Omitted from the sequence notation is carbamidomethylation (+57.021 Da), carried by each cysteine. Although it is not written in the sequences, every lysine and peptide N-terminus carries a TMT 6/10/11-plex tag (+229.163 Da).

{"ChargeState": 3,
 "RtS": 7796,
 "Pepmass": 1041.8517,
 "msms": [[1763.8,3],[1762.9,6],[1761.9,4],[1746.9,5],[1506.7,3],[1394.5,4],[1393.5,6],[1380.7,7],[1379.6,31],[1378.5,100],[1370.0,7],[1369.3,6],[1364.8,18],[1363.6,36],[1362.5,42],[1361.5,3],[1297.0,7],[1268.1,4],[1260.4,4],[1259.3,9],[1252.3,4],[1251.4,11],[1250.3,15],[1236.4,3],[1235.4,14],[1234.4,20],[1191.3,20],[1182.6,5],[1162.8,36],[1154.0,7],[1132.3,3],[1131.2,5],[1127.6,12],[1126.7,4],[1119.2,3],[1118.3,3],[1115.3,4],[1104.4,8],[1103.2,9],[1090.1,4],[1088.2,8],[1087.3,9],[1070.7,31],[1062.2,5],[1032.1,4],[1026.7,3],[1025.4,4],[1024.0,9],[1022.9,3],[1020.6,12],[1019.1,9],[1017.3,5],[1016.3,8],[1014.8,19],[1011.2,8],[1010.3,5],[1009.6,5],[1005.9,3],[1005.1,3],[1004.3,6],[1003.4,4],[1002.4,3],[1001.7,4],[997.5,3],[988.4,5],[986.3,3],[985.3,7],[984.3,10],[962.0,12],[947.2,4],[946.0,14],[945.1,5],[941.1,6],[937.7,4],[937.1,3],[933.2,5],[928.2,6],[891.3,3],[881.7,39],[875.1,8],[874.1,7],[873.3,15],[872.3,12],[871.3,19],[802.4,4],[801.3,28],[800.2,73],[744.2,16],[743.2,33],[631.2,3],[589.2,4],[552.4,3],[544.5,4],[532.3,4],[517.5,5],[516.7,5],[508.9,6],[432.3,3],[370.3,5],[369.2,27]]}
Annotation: 369.2 (y3) | 370.3 (y3 isotope) | 589.2 (y5) | 743.2 (y7) | 744.2 (y7 isotope) | 800.2 (y8) | 801.3 (y8 isotope) | 871.3 (y9) | 872.3 (y9 isotope) | 881.7 (y16²⁺) | 984.3 (y10) | 985.3 (y10 isotope) | 1019.1 (y18²⁺) | 1070.7 (b16²⁺) | 1162.8 (b18²⁺) | 1191.3 (b19²⁺) | 1234.4 (b9) | 1235.4 (b9 isotope) | 1268.1 (b21²⁺) | 1362.5 (b10) | 1363.6 (b10 isotope) | 1378.5 (b23²⁺)
Best hit: MLQTQNAAFQPNQYQM(+15.99)LAGPGGYPPR, fairly confident, 95%
Modifications: oxidation on M16 | Elemental formula: C135[13C]4H212N37[15N]O40S2 | Monoisotopic mass: 3122.5269 Da | Precursor mass error: +2.0 ppm | Matched intensity: 54% | Bonds covered: 9 of 25 | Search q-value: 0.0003 | Organism: Homo sapiens | Measured neutral mass: 3122.533 Da | Order taken from the database: M1-A8, P11-M16, P20-G21, G22-Y23, P24-R26

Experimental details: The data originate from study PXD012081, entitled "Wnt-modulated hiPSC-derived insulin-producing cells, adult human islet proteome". Biological source: Homo sapiens. Recorded for this sample: run type: fraction series; material: hiPSC-derived pancreatic endocrine cells and adult pancreatic islets (mixed in TMT pool); extract: basic pH reversed-phase peptide fraction. Peptides were generated by digestion with trypsin. Instrument: Orbitrap Fusion (fragmentation by CID). Fragments were measured at unit resolution, so match them within 0.5 m/z.